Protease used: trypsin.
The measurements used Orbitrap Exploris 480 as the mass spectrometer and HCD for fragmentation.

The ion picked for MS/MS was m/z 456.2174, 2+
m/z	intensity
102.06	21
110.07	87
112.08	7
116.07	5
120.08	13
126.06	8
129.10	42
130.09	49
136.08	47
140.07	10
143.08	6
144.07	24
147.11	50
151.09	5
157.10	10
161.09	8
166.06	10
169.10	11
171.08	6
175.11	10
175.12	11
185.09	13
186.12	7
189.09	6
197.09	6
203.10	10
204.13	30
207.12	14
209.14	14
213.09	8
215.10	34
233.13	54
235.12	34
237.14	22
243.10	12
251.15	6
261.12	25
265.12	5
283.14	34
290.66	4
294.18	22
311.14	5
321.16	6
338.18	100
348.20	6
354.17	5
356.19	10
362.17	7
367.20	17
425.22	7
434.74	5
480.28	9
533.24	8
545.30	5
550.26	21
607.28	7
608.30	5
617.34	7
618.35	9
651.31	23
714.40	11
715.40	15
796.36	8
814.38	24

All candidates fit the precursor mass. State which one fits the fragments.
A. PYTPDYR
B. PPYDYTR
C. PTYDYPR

A, i.e. PYTPDYR. Per candidate, the matched b and y ions number 7 for A, 2 for B and 4 for C.

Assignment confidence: near certain, 98%
Annotation:
imm Y: 136.08
y1: 175.12
a2: 233.13
b2: 261.12
y2-NH3: 321.16
y2: 338.18
b3: 362.17
y4-NH3: 533.24
y4: 550.26
y5: 651.31
y6-H2O: 796.36
y6: 814.38